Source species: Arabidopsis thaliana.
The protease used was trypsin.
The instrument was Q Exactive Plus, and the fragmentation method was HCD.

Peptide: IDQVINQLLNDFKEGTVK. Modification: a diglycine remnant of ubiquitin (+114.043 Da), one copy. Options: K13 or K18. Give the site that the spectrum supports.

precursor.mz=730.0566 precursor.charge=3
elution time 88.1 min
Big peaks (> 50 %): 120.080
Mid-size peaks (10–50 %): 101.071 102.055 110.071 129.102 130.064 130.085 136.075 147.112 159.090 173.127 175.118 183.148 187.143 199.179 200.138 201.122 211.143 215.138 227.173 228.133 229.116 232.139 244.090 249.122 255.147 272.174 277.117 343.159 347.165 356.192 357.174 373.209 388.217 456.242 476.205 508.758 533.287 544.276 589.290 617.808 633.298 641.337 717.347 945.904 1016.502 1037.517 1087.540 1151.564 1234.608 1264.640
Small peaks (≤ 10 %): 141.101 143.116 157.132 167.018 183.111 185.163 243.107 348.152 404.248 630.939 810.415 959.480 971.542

Site: K13. Peptide: IDQVINQLLNDFK(+114.04)EGTVK. Ion evidence (y1 at 147.112, y4 at 404.248 and y5 at 533.287) fits K13, not K18.

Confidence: 0.99
What each peak is:
* 101.07 = Q immonium
* 102.06 = E immonium
* 120.08 = F immonium
* 129.10 = y1-H2O
* 130.09 = y1-NH3
* 147.11 = y1
* 201.12 = a2
* 229.12 = b2
* 343.16 = DQV internal
* 356.19 = INQ internal
* 357.17 = b3
* 388.22 = y6++
* 404.25 = y4
* 456.24 = b4
* 533.29 = y5
* 810.42 = y13++
* 1037.52 = y8
* 1151.56 = y9
* 1264.64 = y10